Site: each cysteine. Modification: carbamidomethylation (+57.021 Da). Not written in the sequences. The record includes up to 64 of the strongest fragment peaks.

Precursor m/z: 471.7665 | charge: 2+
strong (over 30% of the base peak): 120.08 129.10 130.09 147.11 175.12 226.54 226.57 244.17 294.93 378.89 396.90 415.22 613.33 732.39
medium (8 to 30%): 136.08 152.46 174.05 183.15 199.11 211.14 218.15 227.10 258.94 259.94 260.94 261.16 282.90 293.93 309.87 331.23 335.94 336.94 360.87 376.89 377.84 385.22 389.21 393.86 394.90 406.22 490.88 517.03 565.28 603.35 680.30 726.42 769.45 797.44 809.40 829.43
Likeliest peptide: LPETLAGNK
Conf.: 99%
Modifications: none | Molecular formula: C41H71N11O14 | Intensity explained: 25% | From protein: Uncharacterized protein (FOMPIDRAFT_97285, S8ECV4) | Location: 139-147 | Residues the ladder does not order: T4-L5, A6-G7
Interpreted peaks: y1-H2O at 129.10, y1 at 147.11, y8++ at 415.22, y1-NH3 at 130.09, y7 at 732.39, y8 at 829.43, y4 at 389.21, y6 at 603.35, a2 at 183.15, y8-H2O++ at 406.22, b2 at 211.14, y2 at 261.16

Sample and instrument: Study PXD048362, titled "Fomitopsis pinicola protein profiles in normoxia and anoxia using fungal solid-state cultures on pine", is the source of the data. Organism of origin: Fomitopsis pinicola. Protease: trypsin. Source instrument: Orbitrap Exploris 480.